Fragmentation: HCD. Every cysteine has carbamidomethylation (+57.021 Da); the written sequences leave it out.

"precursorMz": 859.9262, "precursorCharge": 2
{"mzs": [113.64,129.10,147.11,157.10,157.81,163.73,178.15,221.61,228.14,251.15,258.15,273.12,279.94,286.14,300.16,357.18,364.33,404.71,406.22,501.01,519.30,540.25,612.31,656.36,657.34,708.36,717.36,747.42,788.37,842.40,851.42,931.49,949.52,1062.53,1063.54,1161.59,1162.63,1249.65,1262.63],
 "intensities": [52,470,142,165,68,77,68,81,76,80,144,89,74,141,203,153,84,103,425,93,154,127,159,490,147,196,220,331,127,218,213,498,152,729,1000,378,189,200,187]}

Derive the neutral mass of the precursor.
1717.838 Da = 2 × (m/z − 1.00728).

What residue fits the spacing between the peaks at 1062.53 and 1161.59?
The gap is 99.06, which matches valine (V), residue mass 99.07.

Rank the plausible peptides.
GVEGNTVMFQHLMQK 0.99

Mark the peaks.
147.11: y(1); 406.22: y(3); 519.30: y(4); 656.36: y(5); 931.49: y(7); 1062.53: y(8); 1161.59: y(9); 1262.63: y(10); 717.36: y(12)++; 157.10: b(2); 286.14: b(3); 788.37: b(8); 708.36: y(12)-H2O++; 540.25: b(6)-H2O; 129.10: a(2); 258.15: a(3); 851.42: p-NH3++; 251.15: internal-HL

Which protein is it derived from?
Transient receptor potential cation channel subfamily V member 5 (TRPV5, Q9NQA5), residues 248 to 262 (not unique: other genes encoding it, 1).

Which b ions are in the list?
b2, b3 and b8.

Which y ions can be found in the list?
y1, y3, y4, y5, y7, y8, y9, y10 and y12.